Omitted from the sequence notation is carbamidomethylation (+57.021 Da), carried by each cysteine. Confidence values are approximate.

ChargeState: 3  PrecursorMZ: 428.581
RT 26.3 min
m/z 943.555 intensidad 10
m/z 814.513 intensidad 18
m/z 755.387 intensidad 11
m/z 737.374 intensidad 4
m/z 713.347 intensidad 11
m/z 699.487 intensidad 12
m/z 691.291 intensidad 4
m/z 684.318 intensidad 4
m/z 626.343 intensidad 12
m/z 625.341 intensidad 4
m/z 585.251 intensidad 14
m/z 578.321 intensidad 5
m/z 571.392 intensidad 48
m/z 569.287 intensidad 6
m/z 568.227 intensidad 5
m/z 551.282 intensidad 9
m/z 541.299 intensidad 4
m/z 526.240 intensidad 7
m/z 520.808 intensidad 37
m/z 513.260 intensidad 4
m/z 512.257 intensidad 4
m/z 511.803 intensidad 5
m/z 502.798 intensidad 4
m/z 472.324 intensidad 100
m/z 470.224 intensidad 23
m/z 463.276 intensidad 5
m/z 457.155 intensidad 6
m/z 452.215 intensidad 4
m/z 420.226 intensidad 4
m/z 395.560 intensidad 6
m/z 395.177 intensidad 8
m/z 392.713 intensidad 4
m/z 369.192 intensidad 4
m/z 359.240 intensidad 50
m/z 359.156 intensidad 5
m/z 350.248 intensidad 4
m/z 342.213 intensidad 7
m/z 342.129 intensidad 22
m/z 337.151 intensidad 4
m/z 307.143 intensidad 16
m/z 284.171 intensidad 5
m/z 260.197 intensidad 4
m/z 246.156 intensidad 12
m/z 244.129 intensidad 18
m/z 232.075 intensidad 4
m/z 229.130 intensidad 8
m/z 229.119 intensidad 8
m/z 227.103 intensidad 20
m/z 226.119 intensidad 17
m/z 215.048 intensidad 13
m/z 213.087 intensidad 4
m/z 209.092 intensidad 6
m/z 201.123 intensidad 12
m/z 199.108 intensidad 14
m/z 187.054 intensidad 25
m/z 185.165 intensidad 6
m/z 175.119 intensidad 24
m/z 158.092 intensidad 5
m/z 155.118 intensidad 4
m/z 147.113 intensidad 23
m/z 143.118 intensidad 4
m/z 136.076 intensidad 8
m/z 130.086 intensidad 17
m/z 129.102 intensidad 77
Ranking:
* KDPEDKVILAR, almost certain
Modifications: none
Formula: C56H98N16O18
Monoisotopic mass: 1282.7245 Da
Protein: Transmembrane emp24 domain-containing protein 9 (TMED9, Q9BVK6)
Species: Homo sapiens
Interpreted peaks: [(158.092, "y1-17"), (175.119, "y1"), (213.087, "internal DP"), (226.119, "b2-18"), (227.103, "b2-17"), (229.130, "y2-17"), (244.129, "b2"), (246.156, "y2"), (342.129, "internal DPE"), (342.213, "y3-17"), (350.248, "y6(2+)"), (359.240, "y3"), (452.215, "b4-18"), (457.155, "internal DPED"), (463.276, "y8-18(2+)"), (470.224, "b4"), (472.324, "y4"), (511.803, "y9-18(2+)"), (520.808, "y9(2+)"), (568.227, "b5-17"), (571.392, "y5"), (578.321, "y10(2+)"), (585.251, "b5"), (699.487, "y6"), (713.347, "b6"), (814.513, "y7"), (943.555, "y8")]

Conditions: Sample species: Homo sapiens. Conditions of this sample: clinical group: histologically normal; time: fetal; material: liver; extract: basic reversed-phase peptide fractionation; method: basic reversed-phase fractionation, LTQ Orbitrap Elite; fraction: 14. For these spectra the fragmentation method was HCD.